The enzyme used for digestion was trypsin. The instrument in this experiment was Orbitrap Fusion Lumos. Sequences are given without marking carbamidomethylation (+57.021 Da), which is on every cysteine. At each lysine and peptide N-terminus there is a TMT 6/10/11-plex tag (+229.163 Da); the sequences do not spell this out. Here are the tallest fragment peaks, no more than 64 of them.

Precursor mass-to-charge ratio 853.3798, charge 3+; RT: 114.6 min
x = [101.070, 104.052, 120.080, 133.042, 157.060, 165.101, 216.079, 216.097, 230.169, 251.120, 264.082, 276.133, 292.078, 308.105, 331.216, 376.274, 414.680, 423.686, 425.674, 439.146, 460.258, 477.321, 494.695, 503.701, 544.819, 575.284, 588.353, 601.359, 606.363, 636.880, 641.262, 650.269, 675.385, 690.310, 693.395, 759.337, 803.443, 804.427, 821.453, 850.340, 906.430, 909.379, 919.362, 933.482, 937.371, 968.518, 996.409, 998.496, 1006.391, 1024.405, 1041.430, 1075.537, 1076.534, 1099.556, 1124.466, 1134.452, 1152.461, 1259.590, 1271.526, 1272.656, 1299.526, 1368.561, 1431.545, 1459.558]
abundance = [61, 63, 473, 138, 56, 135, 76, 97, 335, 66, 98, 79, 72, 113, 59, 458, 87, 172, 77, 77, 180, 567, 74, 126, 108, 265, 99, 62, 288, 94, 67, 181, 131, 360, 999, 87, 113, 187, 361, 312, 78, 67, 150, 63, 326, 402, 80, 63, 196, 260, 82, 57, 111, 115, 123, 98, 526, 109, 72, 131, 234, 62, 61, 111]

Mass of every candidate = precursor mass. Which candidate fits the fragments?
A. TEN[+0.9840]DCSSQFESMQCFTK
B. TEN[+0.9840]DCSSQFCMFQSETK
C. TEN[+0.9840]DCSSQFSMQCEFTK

Option: B; peptide: TEN[+0.9840]DCSSQFCMFQSETK. b and y ion matches: 12 for A, 18 for B and 12 for C.

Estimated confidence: high, 99%
Fragment ions:
y(1)	376.274
y(2)	477.321
y(3)	606.363
y(4)	693.395
y(5)	821.453
y(6)	968.518
y(7)	1099.556
y(8)	1259.590
b(1)	331.216
b(2)	460.258
b(3)	575.284
b(4)	690.310
b(5)	850.340
b(6)	937.371
b(7)	1024.405
b(8)	1152.461
b(9)	1299.526
b(10)	1459.558
y(3)-H2O	588.353
y(4)-H2O	675.385
y(5)-H2O	803.443
y(5)-NH3	804.427
y(15)-NH3++	1041.430
b(6)-H2O	919.362
b(7)-H2O	1006.391
b(8)-H2O	1134.452
a(6)	909.379
a(7)	996.409
a(8)	1124.466
a(9)	1271.526
int. SQ	216.097
int. CM-CO	264.082
int. QF	276.133
int. CM	292.078
int. FC	308.105
int. FCM	439.146
imm. Q	101.070
imm. M	104.052
imm. F	120.080
imm. C(cam)	133.042
whole tag	230.169